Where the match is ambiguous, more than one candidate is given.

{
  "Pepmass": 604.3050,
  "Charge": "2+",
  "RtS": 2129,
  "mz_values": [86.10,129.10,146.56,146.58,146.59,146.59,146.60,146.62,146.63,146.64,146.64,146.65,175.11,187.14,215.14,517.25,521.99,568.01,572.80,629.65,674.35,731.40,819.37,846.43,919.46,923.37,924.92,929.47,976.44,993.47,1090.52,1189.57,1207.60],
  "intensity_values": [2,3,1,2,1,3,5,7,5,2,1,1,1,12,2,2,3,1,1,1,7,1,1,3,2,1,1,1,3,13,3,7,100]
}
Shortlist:
1. TIM(ox)DNKSLNGV (0.99)
Modified residues: oxidation on M3
Elemental formula: C49H86N14O19S
Bond coverage: 6 of 10
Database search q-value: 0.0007
Protein: E3 ubiquitin-protein ligase RNF8 (RNF8, O76064)
Stretches of unproven order: T1-I2, N5-L8
Fragment ions: {"175.11": "y2", "731.40": "y7", "846.43": "y8", "993.47": "y9", "215.14": "b2", "919.46": "b8", "517.25": "b9^2", "1090.52": "b10", "929.47": "y9-64", "976.44": "y9-17", "187.14": "a2", "1207.60": "prec", "86.10": "immonium L/I"}

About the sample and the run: The sample originates from Homo sapiens. The sample: run type: fraction series; strain: SK-N-MC expressing HLA-A*02:01; material: cells; health: Ewing sarcoma; treatment: untreated; extract: HLA class I peptides (bb7.2 immunoprecipitation); fraction: 6. The peptides under study were measured in the absence of a protease digestion step. Analysis was carried out on Orbitrap Fusion.